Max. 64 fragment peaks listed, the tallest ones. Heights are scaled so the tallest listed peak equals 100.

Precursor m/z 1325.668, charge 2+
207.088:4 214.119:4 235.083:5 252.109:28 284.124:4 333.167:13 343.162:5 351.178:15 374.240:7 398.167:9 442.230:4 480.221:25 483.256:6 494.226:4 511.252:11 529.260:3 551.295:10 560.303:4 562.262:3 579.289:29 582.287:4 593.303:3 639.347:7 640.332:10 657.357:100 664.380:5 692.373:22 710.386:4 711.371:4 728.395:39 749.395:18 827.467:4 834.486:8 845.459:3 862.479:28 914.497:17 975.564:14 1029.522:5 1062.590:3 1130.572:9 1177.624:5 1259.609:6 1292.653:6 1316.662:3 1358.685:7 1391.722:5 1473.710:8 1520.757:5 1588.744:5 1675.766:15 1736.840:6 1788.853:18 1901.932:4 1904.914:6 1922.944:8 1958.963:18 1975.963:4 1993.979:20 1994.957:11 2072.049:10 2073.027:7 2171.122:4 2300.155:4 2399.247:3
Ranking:
  HNVEVLGILSDDVETDSVAPGENLK - very high, 99%
PTMs: none; Elemental formula: C113H184N30O43; Intensity explained: 95%; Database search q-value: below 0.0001; Protein: Eukaryotic peptide chain release factor GTP-binding subunit ERF3A (Gspt1, Q8R050); Protein's organism: Mus musculus; Measured neutral mass: 2649.321 Da; Order not fixed by the main ion series: H1-N2, G21-E22, N23-K25
Fragment assignments:
657.357	y6
728.395	y7
579.289	b5
252.109	b2
862.479	b8
480.221	b4
692.373	b6
1993.979	b19
1788.853	y17
749.395	b7
1958.963	y19
914.497	y9
1675.766	y16
351.178	b3
975.564	b9
333.167	b3-18
511.252	PGENL internal
2072.049	y20
551.295	a5
640.332	y6-17
1130.572	y11
398.167	PGEN internal
834.486	a8
1473.710	y14
1922.944	b18
374.240	y3
639.347	y6-18
1358.685	y13
2073.027	b20-18
1259.609	y12
1904.914	b18-18
1292.653	b12
1736.840	b16
343.162	NVE internal
1391.722	b13
1588.744	y15
1177.624	b11
1520.757	b14
664.380	a6
235.083	b2-17
1029.522	y10
284.124	PGE internal
442.230	NVEV internal
2171.122	y21
710.386	y7-18
1901.932	y18
560.303	y5
1975.963	b19-18
827.467	y8
214.119	NV internal
2300.155	y22
711.371	y7-17
1316.662	prec-18^2+
845.459	b8-17
1062.590	b10
2399.247	y23
562.262	b5-17

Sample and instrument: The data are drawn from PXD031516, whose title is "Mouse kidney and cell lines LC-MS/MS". Sample organism: Mus musculus. Experimental condition: genotype: wild type. The digestion used trypsin. Fragmentation | HCD.